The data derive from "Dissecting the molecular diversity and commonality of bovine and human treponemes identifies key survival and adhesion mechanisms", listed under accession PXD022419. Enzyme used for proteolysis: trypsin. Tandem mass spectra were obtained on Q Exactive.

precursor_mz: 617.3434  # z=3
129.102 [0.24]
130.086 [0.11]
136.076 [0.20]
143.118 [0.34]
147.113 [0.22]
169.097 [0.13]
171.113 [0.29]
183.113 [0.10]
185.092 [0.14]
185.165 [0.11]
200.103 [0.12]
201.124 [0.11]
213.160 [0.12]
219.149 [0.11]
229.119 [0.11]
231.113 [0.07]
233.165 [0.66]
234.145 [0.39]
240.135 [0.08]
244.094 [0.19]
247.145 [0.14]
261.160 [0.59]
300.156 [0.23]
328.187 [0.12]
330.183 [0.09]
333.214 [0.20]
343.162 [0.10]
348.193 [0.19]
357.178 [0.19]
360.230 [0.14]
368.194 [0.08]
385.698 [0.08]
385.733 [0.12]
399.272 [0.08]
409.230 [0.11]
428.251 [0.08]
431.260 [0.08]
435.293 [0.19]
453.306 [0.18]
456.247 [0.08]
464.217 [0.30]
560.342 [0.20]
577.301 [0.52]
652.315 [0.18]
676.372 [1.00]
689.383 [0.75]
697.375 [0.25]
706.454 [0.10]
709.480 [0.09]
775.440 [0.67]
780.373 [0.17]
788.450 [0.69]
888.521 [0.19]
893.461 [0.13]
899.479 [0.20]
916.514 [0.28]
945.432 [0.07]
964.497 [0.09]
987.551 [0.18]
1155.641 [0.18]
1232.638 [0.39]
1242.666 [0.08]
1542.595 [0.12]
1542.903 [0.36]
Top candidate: FLVFTSPAAQVENIVSK
Confidence: almost certain
Mods: none
Calculated mass: 1848.9985 Da
Precursor error: +5.3 ppm
Share of listed intensity explained: 42%
Protein match: DEAD/DEAH box helicase (FUT82_06630, A0A0B7GQG5)
Location: 253-269
Precursor neutral mass: 1849.008 Da
Order taken from the database: F1-L2, F4-T5, P7-A8, N13-I14
Peak identities: y1-H2O+ at 129.102 | y1-NH3+ at 130.086 | y1+ at 147.113 | a2+ at 233.165 | y2+ at 234.145 | internal PAA at 240.135 | b2+ at 261.160 | internal VFT-H2O at 330.183 | y3+ at 333.214 | internal VEN at 343.162 | internal VFT at 348.193 | internal QVE at 357.178 | b3+ at 360.230 | internal PAAQ at 368.194 | internal VENI at 456.247 | y5+ at 560.342 | y6+ at 689.383 | y7+ at 788.450 | y8-NH3+ at 899.479 | y8+ at 916.514 | y9+ at 987.551 | y11+ at 1155.641 | y12+ at 1242.666